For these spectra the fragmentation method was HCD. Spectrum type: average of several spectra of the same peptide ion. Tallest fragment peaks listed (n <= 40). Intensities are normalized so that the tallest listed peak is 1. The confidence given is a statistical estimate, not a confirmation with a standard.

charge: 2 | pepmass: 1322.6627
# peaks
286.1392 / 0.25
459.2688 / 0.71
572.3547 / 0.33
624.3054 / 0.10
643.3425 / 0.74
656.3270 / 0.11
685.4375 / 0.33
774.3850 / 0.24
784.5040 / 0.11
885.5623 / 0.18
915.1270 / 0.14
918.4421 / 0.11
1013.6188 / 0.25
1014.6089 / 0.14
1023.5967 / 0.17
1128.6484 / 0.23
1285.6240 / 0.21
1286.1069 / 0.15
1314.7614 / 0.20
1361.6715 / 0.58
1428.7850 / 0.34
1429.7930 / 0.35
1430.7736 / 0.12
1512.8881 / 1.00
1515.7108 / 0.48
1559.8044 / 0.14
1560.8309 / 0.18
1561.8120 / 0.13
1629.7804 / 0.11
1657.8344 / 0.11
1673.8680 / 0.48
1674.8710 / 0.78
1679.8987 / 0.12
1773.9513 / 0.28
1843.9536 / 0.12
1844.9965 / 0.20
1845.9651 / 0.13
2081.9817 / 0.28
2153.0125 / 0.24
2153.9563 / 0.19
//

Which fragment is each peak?
y_15 13C	1674.8710
y_4	459.2688
y_15	1673.8680
y_13 13C	1429.7930
y_13	1428.7850
y_6	685.4375
y_5	572.3547
y_9	1013.6188
b_3	286.1392
y_10	1128.6484
y_24-NH3++	1285.6240
y_12	1314.7614
y_14 13C	1560.8309
y_8	885.5623
y_24-NH3++ 13C	1286.1069
y_9 13C	1014.6089
y_14	1559.8044
y_14 13C2	1561.8120
y_17	1843.9536
y_13 13C2	1430.7736
y_7	784.5040
b_7-NH3	624.3054

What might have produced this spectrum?
1. GEVVNAAC(cam)AVNMNSVDQTVLLGQVR	high, 99%

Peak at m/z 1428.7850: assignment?
m/z 1428.7850 = y_13; the last 13 residues (NSVDQTVLLGQVR), charge 1+.

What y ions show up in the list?
y4, y5, y6, y7, y8, y9, y10, y12, y13, y14, y15 and y17.

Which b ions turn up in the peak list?
b3.